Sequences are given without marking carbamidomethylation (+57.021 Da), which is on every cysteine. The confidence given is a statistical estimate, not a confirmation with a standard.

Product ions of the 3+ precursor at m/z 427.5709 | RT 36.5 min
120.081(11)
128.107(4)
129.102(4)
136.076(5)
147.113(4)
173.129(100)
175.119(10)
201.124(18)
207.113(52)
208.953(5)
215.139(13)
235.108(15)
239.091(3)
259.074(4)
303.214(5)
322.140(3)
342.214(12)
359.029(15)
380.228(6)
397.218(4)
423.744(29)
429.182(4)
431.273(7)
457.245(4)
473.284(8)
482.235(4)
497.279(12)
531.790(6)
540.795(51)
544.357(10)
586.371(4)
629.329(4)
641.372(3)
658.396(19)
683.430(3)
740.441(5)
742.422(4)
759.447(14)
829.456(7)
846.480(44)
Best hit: SLSFSTNLQKR 99%
Modified residues: none; Molecular formula: C55H93N17O18; Monoisotopic mass: 1279.6884 Da; Matched intensity: 80%; Backbone bonds with an ion: 9 of 10
Matched peaks: a2 173.13, int. SF-CO 207.11, y9 2+ 540.80, y7 846.48, y7 2+ 423.74, y5 658.40, b2 201.12, int. SF 235.11, y6 759.45, y8 2+ 497.28, Imm-F 120.08, y1 175.12, y4 544.36, y3 431.27, y7-NH3 829.46, y9-H2O 2+ 531.79, y6 2+ 380.23, y2 303.21, int. TNLQ 457.25, y6-NH3 742.42, y5-NH3 641.37, int. SFS 322.14

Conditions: Source organism: Homo sapiens. The sample was digested using trypsin. Precursors were fragmented using HCD.